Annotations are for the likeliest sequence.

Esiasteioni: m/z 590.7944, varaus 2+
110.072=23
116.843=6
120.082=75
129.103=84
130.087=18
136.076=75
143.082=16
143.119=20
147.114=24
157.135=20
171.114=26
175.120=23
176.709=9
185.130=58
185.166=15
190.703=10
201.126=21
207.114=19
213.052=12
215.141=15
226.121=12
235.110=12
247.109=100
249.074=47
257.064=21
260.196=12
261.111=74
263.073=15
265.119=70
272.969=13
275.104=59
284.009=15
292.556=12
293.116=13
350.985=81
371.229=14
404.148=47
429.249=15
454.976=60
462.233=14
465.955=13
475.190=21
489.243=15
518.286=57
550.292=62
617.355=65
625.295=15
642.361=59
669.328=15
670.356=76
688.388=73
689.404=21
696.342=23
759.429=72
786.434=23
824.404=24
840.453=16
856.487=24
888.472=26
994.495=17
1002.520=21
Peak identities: y1 +K at 147.114, y2 +L at 260.196, y4 +EQ[+0.9840] at 518.286, y5 +V at 617.355, y6 +A at 688.388, y7 +A at 759.429, y8 +E at 888.472, b2 +EY at 293.116, y1-H2O at 129.103, y1-NH3 at 130.087, y3-H2O at 371.229, b2-H2O at 275.104, b3-H2O at 404.148, b4-H2O at 475.190, a2 at 265.119, imm Y at 136.076
Assignment: EYEAAVEQ[+0.9840]LK
ID confidence: very strong, 99%
Modifications: deamidation on Q8
Theoretical neutral mass: 1179.5659 Da
Explained intensity: 36%
Cleavages seen: 7 of 9
Residues whose order the peaks leave open: E1-Y2, E7-Q8

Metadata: The sample was prepared from Homo sapiens. Digestion enzyme: trypsin. Note that fragmentation was by HCD.